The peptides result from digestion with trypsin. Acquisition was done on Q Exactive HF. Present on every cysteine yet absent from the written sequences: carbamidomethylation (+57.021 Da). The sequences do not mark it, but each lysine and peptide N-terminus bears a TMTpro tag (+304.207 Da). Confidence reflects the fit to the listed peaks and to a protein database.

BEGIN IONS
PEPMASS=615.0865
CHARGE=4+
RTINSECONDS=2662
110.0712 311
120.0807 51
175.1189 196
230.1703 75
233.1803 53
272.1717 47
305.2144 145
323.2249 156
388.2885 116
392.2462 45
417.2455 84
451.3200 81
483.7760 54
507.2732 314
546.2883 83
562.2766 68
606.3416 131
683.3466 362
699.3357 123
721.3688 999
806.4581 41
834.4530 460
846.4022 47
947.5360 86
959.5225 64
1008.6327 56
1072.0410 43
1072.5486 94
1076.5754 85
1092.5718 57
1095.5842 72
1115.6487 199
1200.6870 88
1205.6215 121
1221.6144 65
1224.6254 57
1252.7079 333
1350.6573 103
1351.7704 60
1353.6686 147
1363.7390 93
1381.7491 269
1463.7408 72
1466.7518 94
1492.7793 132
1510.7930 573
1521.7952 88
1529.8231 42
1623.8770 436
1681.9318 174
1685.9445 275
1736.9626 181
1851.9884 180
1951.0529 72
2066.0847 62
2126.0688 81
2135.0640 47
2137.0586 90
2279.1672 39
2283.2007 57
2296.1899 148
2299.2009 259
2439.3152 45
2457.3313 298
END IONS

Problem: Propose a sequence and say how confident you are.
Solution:
- SDVDLLEEHKHEIER, very high

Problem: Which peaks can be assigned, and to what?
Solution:
  110.0712 imm(H)
  175.1189 y1
  305.2144 cleaved tag
  392.2462 b1
  417.2455 y3
  507.2732 b2
  546.2883 y4
  606.3416 b3
  683.3466 y5
  721.3688 b4
  806.4581 a5
  834.4530 b5
  947.5360 b6
  1076.5754 b7
  1115.6487 y6
  1205.6215 b8
  1252.7079 y7
  1363.7390 y8-H2O
  1381.7491 y8
  1492.7793 y9-H2O
  1510.7930 y9
  1623.8770 y10
  1736.9626 y11
  1851.9884 y12
  1951.0529 y13
  2066.0847 y14
  2283.2007 b14
  2457.3313 parent

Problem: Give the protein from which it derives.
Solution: Dishevelled associated activator of morphogenesis 2 (Daam2, A0A0G2K988), residues 772 to 786 (other genes whose proteins hold it: 1).

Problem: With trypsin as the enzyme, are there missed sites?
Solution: Missed sites: 1, after K10.

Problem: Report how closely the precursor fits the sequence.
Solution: The computed m/z is 615.0862; the error is therefore +0.5 ppm.